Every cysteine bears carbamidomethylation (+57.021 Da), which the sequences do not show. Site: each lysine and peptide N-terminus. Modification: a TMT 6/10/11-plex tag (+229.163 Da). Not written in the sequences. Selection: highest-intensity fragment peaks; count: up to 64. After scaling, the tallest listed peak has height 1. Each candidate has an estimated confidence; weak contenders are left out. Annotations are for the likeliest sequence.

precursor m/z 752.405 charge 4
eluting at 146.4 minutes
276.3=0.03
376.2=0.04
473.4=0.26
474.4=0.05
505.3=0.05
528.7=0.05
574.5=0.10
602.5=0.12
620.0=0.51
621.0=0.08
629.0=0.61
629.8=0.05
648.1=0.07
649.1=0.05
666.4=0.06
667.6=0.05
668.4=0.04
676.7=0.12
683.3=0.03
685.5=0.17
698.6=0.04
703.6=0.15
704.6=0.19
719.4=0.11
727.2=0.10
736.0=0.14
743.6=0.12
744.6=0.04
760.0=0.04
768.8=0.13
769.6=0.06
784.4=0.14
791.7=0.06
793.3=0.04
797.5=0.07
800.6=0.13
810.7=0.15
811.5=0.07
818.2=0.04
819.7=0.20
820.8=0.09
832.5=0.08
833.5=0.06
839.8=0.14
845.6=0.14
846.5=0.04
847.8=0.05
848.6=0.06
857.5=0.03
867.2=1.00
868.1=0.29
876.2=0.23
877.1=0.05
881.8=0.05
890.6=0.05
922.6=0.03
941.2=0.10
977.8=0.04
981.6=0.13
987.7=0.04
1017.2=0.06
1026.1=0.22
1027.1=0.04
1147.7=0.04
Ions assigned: 376.2 -> y1 +K | 473.4 -> y2 +P | 574.5 -> y3 +T | 629.0 -> y9++ | 736.0 -> y11++ +TL | 800.6 -> y12++ +E | 698.6 -> b4 | 845.6 -> b5 +F | 987.7 -> b7 +AA | 1147.7 -> b8 +C | 704.6 -> b10++ +FL | 768.8 -> b11++ +E | 819.7 -> b12++ +T | 876.2 -> b13++ +L | 727.2 -> y11-H2O++ | 810.7 -> b12-H2O++ | 867.2 -> b13-H2O++ | 685.5 -> y10++ or y4-NH3 | 474.4 -> y2 isotope | 846.5 -> b5 isotope
Peptide call: VLQQFAACFLETLPAQEEQTPK
P(correct): 0.99
Modifications: only the fixed ones
Formula: C130[13C]8H218N30[15N]2O40S
Matched intensity: 50%
Bonds covered: 11 of 21
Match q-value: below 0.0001

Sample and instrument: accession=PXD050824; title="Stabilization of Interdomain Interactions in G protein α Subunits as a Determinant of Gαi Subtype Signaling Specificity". The sample was obtained from Homo sapiens. On-bead tryptic digestion of proximity-labeled proteins, TMT 11-plex labeling, high-pH reversed-phase fractionation into eight fractions; nanoLC C18 50 cm, Orbitrap Fusion with multinotch SPS-MS3 quantitation. The proteins underwent trypsin digestion. MS instrument: Orbitrap Fusion | fragmentation: CID. MS2 resolution: low (0.5 m/z tolerance).